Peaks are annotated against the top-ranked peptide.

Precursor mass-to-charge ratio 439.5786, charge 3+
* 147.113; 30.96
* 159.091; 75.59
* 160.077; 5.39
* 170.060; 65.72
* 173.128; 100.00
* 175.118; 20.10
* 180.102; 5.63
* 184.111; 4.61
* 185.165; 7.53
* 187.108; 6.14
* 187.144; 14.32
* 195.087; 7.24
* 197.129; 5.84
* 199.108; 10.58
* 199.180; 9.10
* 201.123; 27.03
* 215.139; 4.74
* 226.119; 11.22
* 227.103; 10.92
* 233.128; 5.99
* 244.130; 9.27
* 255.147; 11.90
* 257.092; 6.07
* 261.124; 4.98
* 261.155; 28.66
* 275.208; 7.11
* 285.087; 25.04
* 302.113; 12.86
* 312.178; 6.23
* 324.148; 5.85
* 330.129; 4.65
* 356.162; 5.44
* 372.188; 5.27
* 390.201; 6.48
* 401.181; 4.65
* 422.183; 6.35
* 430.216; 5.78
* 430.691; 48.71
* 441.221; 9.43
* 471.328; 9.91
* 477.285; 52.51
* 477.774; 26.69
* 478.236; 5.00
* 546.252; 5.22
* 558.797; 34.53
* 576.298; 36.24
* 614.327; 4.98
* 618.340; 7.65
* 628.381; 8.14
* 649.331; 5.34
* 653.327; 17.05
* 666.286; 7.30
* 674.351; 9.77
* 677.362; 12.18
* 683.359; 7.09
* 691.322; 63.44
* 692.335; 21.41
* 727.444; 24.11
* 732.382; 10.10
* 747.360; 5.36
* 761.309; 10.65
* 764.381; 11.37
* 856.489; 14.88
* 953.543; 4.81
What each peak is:
| m/z | ion |
|---|---|
| 147.113 | y(1) |
| 275.208 | y(2) |
| 471.328 | y(4) |
| 727.444 | y(7) |
| 856.489 | y(8) |
| 953.543 | y(9) |
| 201.123 | b(2) |
| 173.128 | a(2) |
Assignment: SLYPEGQAPVKK (confidence 90%)
PTMs: none | Cleavages seen: 7 of 11 | Termini: one end was not made by the enzyme | Stretches of unproven order: S1-L2, G6-A8, P9-V10

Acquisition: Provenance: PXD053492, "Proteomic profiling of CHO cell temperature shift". Species: Cricetulus griseus. The proteins underwent trypsin digestion. Peptides were fragmented with HCD and the spectra were recorded on Orbitrap Eclipse.